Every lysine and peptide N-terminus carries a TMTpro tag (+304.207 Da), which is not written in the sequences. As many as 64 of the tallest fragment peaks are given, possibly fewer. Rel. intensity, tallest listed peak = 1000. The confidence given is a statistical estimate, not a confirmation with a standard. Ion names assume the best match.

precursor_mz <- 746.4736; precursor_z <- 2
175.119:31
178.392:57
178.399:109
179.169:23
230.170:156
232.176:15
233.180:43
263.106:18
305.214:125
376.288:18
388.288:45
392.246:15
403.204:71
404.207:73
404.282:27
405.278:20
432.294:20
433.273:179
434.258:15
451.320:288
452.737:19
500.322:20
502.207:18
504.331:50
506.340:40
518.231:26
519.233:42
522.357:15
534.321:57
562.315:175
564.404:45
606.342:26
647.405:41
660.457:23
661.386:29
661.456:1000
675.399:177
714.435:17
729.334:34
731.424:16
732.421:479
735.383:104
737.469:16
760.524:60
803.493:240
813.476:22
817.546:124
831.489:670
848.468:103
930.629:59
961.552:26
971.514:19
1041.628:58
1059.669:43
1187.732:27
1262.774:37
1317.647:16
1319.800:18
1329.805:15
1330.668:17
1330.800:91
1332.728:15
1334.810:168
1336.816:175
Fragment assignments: 451.320 (y1+ +K) | 564.404 (y2+ +L) | 661.456 (y3+ +P) | 760.524 (y4+ +V) | 817.546 (y5+ +G) | 930.629 (y6+ +L) | 1059.669 (y7+ +E) | 433.273 (b1+ +Q) | 562.315 (b2+ +E) | 675.399 (b3+ +L) | 732.421 (b4+ +G) | 831.489 (b5+ +V) | 1041.628 (b7+ +PL) | 813.476 (b5-H2O+) | 405.278 (a1+) | 534.321 (a2+) | 647.405 (a3+) | 803.493 (a5+) | 737.469 (p-H2O++) | 305.214 (intact tag)
Suggested sequence: QELGVPLK
ID confidence: secure, 99%
Modifications: only the fixed ones
Bonds covered: 7 of 7
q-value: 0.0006
Protein match: Cytochrome c oxidase subunit 6, mitochondrial (COX6, P00427)
Protein's organism: Saccharomyces cerevisiae
Neutral mass: 1490.933 Da

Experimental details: Species: Saccharomyces cerevisiae. Sample details: strain: W303; material: cells; genotype: wild type; medium: YEPD (yeast extract, peptone, glucose); method: TMT isobaric labelling. Digestion: trypsin. Dissociation method: HCD.